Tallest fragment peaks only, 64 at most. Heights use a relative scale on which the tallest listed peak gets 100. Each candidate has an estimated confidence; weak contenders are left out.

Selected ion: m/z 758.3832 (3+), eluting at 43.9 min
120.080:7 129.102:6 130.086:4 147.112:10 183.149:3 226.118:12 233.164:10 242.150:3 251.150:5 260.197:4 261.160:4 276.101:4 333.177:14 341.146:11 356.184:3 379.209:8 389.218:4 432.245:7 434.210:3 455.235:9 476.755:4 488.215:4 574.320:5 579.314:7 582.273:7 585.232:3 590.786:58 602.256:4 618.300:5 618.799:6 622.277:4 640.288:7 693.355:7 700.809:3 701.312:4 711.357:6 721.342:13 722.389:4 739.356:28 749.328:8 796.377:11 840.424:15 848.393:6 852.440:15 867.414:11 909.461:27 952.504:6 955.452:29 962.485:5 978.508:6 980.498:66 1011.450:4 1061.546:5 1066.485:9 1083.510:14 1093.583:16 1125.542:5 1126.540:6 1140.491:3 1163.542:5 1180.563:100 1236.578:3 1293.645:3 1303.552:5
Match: IHQC[+71.0371]SVIGALPQDFNFVGEK, 75%
Fragment assignments:
147.112 → y1
333.177 → y3
432.245 → y4
579.314 → y5
693.355 → y6
840.424 → y7
955.452 → y8
1083.510 → y9
1180.563 → y10
590.786 → y10++
1293.645 → y11
711.357 → y13++
251.150 → b2
379.209 → b3
640.288 → b5
739.356 → b6
852.440 → b7
909.461 → b8
455.235 → b8++
980.498 → b9
1093.583 → b10
129.102 → y1-H2O
130.086 → y1-NH3
1066.485 → y9-NH3
1163.542 → y10-NH3
582.273 → y10-NH3++
622.277 → b5-H2O
721.342 → b6-H2O
962.485 → b9-H2O
952.504 → a9
226.118 → internal-PQ
242.150 → internal-IGA
341.146 → internal-PQD
488.215 → internal-PQDF
602.256 → internal-PQDFN
749.328 → internal-PQDFNF
120.080 → F immonium

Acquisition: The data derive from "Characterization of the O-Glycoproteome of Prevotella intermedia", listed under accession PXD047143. Sample origin: Prevotella intermedia ATCC 25611 = DSM 20706. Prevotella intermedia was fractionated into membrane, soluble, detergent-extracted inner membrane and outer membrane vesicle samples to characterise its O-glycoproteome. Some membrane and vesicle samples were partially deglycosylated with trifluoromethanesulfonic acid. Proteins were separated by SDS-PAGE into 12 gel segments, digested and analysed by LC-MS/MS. The sample: strain: ATCC 25611. The protease here was trypsin. MS used: Orbitrap Fusion Lumos.